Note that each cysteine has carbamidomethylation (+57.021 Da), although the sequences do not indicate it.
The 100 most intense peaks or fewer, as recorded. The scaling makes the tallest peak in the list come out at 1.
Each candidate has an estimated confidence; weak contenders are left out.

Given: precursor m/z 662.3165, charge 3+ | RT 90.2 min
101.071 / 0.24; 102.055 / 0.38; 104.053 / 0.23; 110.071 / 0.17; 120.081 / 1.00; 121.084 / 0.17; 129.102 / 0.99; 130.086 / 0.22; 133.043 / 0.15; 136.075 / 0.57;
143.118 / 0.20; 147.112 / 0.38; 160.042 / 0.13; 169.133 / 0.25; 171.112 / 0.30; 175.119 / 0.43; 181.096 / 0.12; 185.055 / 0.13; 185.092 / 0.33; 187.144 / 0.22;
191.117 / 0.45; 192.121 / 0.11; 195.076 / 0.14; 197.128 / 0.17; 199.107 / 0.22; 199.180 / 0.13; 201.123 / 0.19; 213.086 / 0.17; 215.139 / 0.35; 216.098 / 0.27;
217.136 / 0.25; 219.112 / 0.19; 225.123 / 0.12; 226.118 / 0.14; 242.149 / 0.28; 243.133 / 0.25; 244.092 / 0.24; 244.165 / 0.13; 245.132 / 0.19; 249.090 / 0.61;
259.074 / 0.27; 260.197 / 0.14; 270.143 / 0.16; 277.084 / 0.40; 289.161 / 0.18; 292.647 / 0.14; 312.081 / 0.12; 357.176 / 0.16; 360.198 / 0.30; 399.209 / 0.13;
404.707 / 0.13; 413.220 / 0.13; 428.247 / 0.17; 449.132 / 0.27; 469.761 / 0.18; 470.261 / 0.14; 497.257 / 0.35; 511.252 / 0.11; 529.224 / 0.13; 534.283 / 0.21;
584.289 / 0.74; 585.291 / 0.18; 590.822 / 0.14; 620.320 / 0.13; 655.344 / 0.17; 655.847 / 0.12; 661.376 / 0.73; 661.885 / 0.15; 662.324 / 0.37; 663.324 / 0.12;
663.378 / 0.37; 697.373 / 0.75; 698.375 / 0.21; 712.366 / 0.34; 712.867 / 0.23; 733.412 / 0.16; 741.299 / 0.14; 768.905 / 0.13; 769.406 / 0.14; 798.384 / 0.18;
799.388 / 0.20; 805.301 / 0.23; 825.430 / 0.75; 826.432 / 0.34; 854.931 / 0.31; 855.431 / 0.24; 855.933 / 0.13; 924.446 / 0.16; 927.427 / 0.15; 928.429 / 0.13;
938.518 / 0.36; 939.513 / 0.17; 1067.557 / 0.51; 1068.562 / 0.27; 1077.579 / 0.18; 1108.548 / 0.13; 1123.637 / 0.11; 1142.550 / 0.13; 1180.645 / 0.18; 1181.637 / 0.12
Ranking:
- M[Oxidation]EGDLNEIEIQLSHANR (prob. 99%)
Chemical formula: C81H133N25O31S | Calculated mass: 1983.9320 Da | Precursor error: -2.2 ppm | Share of listed intensity explained: 47% | Source protein: Myosin-3 (MYH3, P11055) | Protein positions: 1619-1635 | Taxon: Homo sapiens | Precursor neutral mass: 1983.928 Da | Order taken from the database: M1-E2, G3-D4
Annotation:
imm Q	101.071
imm E	102.055
imm M	104.053
imm H	110.071
y1	175.119
b2-CH4SO	213.086
a2	249.090
b2-H2O	259.074
b2	277.084
y2	289.161
y5 2+	292.647
int(LNE)	357.176
y3	360.198
y7-NH3 2+	404.707
y7 2+	413.220
b4	449.132
y8 2+	469.761
int(LNEI)	470.261
y4	497.257
y9 2+	534.283
y5	584.289
y5 isotope	585.291
y10 2+	590.822
y11 2+	655.344
y11 2+ isotope	655.847
y6	697.373
y6 isotope	698.375
y12 2+	712.366
y12 2+ isotope	712.867
b7-CH4SO	741.299
y13 2+	768.905
y13 2+ isotope	769.406
b7	805.301
y7	825.430
y7 isotope	826.432
y15 2+	854.931
y15 2+ isotope	855.431
y15 2+ 2nd isotope	855.933
y8	938.518
y8 isotope	939.513
y9	1067.557
y9 isotope	1068.562
y10	1180.645

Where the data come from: organism=Homo sapiens. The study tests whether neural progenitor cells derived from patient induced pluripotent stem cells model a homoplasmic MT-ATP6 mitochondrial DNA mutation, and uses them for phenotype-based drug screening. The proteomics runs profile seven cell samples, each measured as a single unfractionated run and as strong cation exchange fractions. Experimental condition: method: strong cation exchange fractionation; extract: strong cation exchange peptide fraction; fraction: SCX fraction 5. Protein digestion was performed with trypsin. Fragmentation mode: HCD.